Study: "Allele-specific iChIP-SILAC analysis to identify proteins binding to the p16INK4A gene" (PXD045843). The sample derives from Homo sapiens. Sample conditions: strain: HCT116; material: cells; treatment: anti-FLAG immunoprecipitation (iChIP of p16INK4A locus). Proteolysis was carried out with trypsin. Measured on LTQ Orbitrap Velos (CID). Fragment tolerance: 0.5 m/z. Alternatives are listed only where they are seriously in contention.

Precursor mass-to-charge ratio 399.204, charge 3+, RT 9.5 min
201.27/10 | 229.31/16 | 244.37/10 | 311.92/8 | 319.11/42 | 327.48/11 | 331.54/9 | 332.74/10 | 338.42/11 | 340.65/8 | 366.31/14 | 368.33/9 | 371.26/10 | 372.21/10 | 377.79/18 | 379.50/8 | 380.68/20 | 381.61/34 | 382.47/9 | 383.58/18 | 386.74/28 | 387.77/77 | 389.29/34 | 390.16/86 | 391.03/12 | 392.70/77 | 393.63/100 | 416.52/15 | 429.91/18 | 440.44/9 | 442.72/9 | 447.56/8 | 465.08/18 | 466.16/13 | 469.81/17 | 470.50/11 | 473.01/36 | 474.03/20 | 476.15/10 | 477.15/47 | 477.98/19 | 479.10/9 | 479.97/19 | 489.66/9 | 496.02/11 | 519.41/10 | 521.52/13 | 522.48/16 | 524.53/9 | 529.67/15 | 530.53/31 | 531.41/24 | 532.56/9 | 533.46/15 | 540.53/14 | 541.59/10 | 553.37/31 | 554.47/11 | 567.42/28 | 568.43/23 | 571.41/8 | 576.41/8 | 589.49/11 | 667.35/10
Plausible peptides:
- DQTANLTNQGK(+6) (40%)
- SRAGFESERR isolated at M+1 (15%)
Neutral mass: 1194.590 Da
Peak annotations, assuming the first:
477.15 y9^2
553.37 y5
429.91 b8^2
522.48 b10^2
554.47 y5 M+1